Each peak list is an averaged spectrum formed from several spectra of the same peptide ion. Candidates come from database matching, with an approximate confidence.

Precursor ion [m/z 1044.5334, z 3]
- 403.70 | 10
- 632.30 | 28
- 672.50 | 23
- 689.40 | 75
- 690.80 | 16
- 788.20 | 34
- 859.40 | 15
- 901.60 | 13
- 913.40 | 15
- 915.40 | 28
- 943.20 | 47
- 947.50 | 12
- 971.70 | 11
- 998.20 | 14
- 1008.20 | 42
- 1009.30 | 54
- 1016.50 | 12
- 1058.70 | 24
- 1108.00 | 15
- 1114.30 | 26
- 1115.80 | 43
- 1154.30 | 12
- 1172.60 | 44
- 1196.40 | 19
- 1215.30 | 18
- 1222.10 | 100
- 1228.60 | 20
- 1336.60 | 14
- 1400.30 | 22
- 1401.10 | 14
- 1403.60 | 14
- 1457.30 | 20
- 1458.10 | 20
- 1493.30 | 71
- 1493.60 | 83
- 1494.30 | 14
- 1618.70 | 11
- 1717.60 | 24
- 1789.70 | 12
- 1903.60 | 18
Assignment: VSGVVTFEQVDQNSQVSVIVDLVGNDANAK
Confidence: 0.90
Chemical formula: C134H219N37O49; Calculated mass: 3130.5782 Da; Intensity explained: 59%; Order taken from the database: V1-Q9, V10-N13, S14-Q15, S17-V18, N25-N28
Ions assigned: b23(2+) or y23(2+) 1222.10 | b29(2+) 1493.60 | y7 689.40 | b19(2+) 1009.30 | b22(2+) 1172.60 | y11 or b21(2+) 1115.80 | y8 788.20 | y6 632.30 | b20(2+) 1058.70 | b16 1717.60 | y12 1228.60 | b28(2+) 1458.10 | b16(2+) 859.40 | y18-17(2+) or y18-18(2+) 913.40 | b13 1403.60 | y25-18(2+) 1336.60 | y9 901.60 | b9 947.50 | y10 1016.50 | b15 1618.70

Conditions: The sample material stems from Schizosaccharomyces pombe. Spectra were acquired by CID fragmentation. Fragment tolerance: 0.5 m/z.